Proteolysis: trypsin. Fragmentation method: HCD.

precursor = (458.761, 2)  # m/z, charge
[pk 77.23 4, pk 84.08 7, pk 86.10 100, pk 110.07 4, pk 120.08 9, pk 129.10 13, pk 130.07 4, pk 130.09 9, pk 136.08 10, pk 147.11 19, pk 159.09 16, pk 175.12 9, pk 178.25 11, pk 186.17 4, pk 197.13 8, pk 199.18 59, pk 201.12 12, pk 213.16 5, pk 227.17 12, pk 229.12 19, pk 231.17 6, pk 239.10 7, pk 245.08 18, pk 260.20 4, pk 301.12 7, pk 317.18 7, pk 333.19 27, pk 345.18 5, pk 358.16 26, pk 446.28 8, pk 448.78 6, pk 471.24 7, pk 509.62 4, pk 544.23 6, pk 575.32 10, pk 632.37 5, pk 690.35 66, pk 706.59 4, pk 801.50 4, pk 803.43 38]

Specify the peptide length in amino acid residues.
It contains 7 residues.

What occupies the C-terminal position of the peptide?
The residue is lysine (K).

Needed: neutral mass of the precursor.
915.507 Da, obtained as 2 × (m/z − 1.00728).

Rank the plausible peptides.
IIDELWK (confidence 99%)

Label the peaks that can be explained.
84.08 imm. K-NH3, 86.10 imm. L/I, 129.10 y1-H2O, 130.09 y1-NH3, 147.11 y1, 159.09 imm. W, 199.18 a2, 201.12 int. ID-CO, 227.17 b2, 229.12 int. ID, 245.08 int. DE, 333.19 y2, 358.16 int. IDE, 446.28 y3, 471.24 b4, 575.32 y4, 690.35 y5, 803.43 y6